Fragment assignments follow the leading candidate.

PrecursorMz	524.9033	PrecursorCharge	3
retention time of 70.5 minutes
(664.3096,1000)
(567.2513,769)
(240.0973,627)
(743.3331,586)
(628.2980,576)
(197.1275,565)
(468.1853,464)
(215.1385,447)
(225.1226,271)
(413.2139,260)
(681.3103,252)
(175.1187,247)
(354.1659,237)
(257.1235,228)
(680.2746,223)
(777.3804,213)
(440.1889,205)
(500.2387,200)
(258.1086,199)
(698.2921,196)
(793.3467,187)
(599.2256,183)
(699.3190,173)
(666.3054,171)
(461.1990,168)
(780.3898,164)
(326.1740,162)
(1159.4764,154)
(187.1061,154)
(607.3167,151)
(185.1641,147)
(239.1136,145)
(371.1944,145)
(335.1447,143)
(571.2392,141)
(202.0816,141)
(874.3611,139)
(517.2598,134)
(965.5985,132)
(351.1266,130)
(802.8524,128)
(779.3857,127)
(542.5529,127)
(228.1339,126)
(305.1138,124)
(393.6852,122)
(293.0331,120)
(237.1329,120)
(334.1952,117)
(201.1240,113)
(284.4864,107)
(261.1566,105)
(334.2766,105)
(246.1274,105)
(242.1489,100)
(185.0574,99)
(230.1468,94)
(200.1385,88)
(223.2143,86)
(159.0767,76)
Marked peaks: 413.21 y4 | 743.33 y7 | 874.36 y8 | 500.24 b4 | 628.30 b5 | 699.32 b6 | 159.08 y2-H2O | 225.12 b2-H2O | 354.17 b3-H2O | 681.31 b6-H2O | 215.14 a2 | 371.19 int LEQ | 468.19 int DNTH
Proposed sequence: ELEQQAMDNTHVGT, probability 0.90
Mods: none
Elemental formula: C63H101N19O26S
Theoretical neutral mass: 1571.6886 Da
Intensity explained: 29%
Backbone bonds with an ion: 5 of 13
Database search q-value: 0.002

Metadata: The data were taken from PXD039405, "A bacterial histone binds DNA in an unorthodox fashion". Sample conditions: organism: Bdellovibrio bacteriovorus; material: cells; extract: whole cell extract; method: Q Exactive, HCD, 120 min gradient. Proteins were digested with trypsin. MS/MS fragmentation: HCD.